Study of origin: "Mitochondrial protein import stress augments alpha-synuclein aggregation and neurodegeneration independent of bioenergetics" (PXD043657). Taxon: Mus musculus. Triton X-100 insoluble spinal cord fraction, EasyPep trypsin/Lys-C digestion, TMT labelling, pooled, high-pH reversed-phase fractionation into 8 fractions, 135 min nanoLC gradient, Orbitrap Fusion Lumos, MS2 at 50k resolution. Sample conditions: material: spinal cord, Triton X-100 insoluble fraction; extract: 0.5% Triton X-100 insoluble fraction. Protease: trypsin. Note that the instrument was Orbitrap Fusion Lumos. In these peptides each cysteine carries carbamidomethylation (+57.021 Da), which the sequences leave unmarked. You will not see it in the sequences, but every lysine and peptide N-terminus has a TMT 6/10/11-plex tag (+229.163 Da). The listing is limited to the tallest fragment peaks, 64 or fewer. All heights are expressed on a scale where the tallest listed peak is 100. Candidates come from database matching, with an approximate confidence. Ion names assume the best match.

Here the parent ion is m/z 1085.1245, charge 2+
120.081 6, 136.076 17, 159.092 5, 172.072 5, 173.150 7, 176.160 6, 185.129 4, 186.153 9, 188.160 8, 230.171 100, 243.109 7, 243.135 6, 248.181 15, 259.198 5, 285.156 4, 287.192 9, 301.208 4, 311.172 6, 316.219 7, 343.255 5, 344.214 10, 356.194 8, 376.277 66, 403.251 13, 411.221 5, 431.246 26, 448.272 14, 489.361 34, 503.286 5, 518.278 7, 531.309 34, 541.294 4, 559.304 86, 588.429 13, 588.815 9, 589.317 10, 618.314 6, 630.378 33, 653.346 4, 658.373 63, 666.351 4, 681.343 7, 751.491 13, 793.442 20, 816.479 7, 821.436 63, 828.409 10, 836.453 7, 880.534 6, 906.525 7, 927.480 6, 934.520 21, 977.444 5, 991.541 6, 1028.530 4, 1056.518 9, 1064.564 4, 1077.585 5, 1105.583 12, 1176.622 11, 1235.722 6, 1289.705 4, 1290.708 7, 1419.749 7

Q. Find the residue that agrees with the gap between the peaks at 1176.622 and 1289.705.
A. The observed gap, 113.083, agrees with the residue mass of leucine or isoleucine (L/I), 113.084.

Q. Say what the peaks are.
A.
376.277  y1 +K
489.361  y2 +L
588.429  y3 +V
751.491  y4 +Y
880.534  y5 +E
1235.722  y9
287.192  b1 +G
344.214  b2 +G
431.246  b3 +S
559.304  b4 +Q
658.373  b5 +V
821.436  b6 +Y
934.520  b7 +I
991.541  b8 +G
1105.583  b9 +N
1176.622  b10 +A
1289.705  b11 +L
541.294  b4-H2O
259.198  a1
316.219  a2
403.251  a3
531.309  a4
630.378  a5
793.442  a6
906.525  a7
1077.585  a9
172.072  GN internal
185.129  AL internal
243.109  GNA internal
243.135  LE internal
285.156  IGN internal
356.194  IGNA internal
136.076  immonium Y
230.171  tag ion

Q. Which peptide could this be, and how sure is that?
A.
- GGSQVYIGNALEYVLK (0.99)